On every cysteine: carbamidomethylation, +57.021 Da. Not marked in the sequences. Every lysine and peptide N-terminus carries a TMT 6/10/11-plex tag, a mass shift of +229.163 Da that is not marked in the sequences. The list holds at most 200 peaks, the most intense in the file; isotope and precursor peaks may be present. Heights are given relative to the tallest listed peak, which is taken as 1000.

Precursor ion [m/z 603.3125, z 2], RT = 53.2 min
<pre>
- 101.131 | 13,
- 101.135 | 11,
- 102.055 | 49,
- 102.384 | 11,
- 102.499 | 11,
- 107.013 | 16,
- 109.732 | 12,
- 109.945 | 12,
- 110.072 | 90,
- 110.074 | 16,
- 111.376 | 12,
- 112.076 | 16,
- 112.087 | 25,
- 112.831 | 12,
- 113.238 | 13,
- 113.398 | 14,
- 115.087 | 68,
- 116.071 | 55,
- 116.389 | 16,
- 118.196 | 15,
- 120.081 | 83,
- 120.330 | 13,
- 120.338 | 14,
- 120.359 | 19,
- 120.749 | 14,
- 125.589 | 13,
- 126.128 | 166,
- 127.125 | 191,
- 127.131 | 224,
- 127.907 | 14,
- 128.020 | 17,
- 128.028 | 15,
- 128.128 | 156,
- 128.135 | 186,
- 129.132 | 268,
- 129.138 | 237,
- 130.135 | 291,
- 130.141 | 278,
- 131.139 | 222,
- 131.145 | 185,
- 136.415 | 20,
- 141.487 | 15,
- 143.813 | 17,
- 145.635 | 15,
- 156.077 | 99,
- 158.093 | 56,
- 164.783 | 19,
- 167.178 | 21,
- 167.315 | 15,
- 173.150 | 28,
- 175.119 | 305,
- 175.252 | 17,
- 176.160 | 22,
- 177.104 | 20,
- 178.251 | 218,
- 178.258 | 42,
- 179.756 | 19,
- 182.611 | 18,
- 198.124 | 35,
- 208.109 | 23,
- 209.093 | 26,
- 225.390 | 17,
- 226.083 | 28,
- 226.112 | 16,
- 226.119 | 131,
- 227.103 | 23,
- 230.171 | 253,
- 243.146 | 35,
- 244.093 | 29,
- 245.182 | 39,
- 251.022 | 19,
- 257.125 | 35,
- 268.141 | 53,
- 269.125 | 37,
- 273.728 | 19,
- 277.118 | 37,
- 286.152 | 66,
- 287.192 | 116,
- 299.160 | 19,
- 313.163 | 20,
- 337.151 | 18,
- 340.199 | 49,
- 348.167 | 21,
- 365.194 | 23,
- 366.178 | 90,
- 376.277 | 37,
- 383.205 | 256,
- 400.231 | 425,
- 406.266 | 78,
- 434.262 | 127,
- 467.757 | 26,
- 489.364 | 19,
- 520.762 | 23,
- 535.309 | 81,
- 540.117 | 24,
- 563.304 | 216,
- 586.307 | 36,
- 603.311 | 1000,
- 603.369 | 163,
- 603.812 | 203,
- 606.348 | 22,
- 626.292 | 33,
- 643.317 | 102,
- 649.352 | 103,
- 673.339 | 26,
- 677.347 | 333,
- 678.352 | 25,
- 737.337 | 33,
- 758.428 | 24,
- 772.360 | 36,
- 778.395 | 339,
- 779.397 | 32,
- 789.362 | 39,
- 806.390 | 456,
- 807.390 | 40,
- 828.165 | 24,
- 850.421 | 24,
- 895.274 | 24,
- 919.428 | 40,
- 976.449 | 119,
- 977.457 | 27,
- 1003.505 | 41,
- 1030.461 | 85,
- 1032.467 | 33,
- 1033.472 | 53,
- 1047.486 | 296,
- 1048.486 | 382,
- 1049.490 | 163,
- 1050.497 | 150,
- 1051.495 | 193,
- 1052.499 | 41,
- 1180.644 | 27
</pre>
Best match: GFENEPQR, 0.99
Modifications: only the fixed ones | Formula: C49[13C]4H81N14[15N]O17 | Precursor error: +5.4 ppm | Backbone bonds with an ion: 6 of 7 | Protein match: Uncharacterized protein (Dhaf_4753, B8FYZ6) | Residues: 31-38 | Organism: Desulfitobacterium hafniense
Explained peaks: 102.06 = imm E; 112.09 = imm R-NH3; 120.08 = imm F; 126.13 = reporter ion; 127.13 = reporter ion; 127.13 = reporter ion; 128.13 = reporter ion; 128.14 = reporter ion; 129.13 = reporter ion; 129.14 = reporter ion; 130.14 = reporter ion; 130.14 = reporter ion; 131.14 = reporter ion; 131.15 = reporter ion; 158.09 = y1-NH3; 175.12 = y1; 198.12 = internal-PQ-CO; 209.09 = internal-EP-H2O; 226.08 = internal-EN-H2O; 226.12 = internal-PQ; 227.10 = internal-EP; 230.17 = tag ion; 244.09 = internal-EN; 277.12 = internal-FE; 286.15 = y2-NH3; 287.19 = b1; 383.21 = y3-NH3; 400.23 = y3; 406.27 = a2; 434.26 = b2; 535.31 = a3; 563.30 = b3; 603.31 = precursor 2+; 603.81 = precursor 2+ isotope; 626.29 = y5-NH3; 643.32 = y5; 649.35 = a4; 677.35 = b4; 678.35 = b4 isotope; 772.36 = y6; 778.40 = a5; 779.40 = a5 isotope; 789.36 = b5-NH3; 806.39 = b5; 807.39 = b5 isotope; 919.43 = y7

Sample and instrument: Sampled organism(s): Desulfitobacterium hafniense DCB-2. The sample: strain: DCB-2; material: cells; extract: OFF-Gel peptide fraction; fraction: 04. Digestion of the proteins employed trypsin. Fragmentation was carried out by HCD, with Orbitrap Fusion Lumos as the instrument.